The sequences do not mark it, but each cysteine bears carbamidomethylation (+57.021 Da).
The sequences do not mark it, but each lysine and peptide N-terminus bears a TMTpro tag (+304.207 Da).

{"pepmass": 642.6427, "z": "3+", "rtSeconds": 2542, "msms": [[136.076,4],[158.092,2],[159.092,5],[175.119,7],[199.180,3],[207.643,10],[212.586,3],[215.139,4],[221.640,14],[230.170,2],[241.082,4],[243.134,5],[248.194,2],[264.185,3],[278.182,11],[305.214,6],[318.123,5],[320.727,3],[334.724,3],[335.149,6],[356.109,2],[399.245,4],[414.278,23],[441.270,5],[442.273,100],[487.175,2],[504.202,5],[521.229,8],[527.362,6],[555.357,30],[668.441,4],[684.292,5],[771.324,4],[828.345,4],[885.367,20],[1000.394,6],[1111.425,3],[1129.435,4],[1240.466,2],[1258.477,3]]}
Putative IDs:
* HLLEEDGGSYWCR	99%
Chemical formula: C78[13C]7H125N21[15N]2O26S | Theoretical neutral mass: 1924.9062 Da | Matched intensity: 89% | Bond coverage: 12 of 12 | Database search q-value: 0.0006 | From protein: Embigin (Emb, O88775) | Observed mass: 1924.906 Da
Fragment ions: 136.076 [imm(Y)], 158.092 [y1-NH3], 159.092 [imm(W)], 175.119 [y1], 215.139 [internal LE-CO], 221.640 [b1^2+], 243.134 [internal LE], 278.182 [b2^2+], 305.214 [whole tag], 318.123 [y2-NH3], 334.724 [b3^2+], 335.149 [y2], 399.245 [b4^2+], 414.278 [a1], 442.273 [b1], 504.202 [y3-NH3], 521.229 [y3], 527.362 [a2], 555.357 [b2], 668.441 [b3], 684.292 [y4], 771.324 [y5], 828.345 [y6], 885.367 [y7], 1000.394 [y8], 1111.425 [y9-H2O], 1129.435 [y9], 1240.466 [y10-H2O], 1258.477 [y10]

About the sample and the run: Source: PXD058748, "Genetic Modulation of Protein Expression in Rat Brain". Source species: Rattus norvegicus. Conditions of this sample: material: whole brain. The proteins had been digested by trypsin. Spectra from Orbitrap Fusion, fragmentation method HCD.